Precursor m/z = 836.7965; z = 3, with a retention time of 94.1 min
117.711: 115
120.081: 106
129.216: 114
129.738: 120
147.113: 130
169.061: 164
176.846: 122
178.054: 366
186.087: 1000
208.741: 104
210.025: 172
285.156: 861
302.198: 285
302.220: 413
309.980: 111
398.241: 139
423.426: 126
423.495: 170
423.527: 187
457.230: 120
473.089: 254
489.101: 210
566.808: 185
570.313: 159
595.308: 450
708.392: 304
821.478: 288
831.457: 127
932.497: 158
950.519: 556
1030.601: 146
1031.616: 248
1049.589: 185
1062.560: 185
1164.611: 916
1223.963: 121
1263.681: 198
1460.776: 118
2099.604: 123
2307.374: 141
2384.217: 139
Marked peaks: y1 +K (147.113) | y5 (595.308) | y6 +I (708.392) | y7 +L (821.478) | y8 +E (950.519) | y9 +V (1049.589) | y10 +D (1164.611) | y11 +V (1263.681) | b2 +GQ (186.087) | b3 +V (285.156) | b4 +L (398.241) | b10 (1030.601) | y13-H2O (1460.776) | b2-NH3 (169.061) | int. DVEL (457.230)
Leading candidate: GQVLPAHTLLNTVDVELIYEGVK
Match probability: 0.99
Mods: none; Molecular formula: C114H186N28O35; Theoretical neutral mass: 2507.3635 Da; Precursor mass error: +1.6 ppm; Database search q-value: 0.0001; Protein's organism: Homo sapiens; Measured neutral mass: 2507.368 Da

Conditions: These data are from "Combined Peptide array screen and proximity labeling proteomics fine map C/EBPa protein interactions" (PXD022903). Organism of origin: Homo sapiens. The sample: strain: NB4; material: cells; extract: neutravidin pulldown of biotinylated proteins; method: BioID, label-free DDA, Q Exactive HF-X. Digested with trypsin. Tandem mass spectra were obtained by HCD.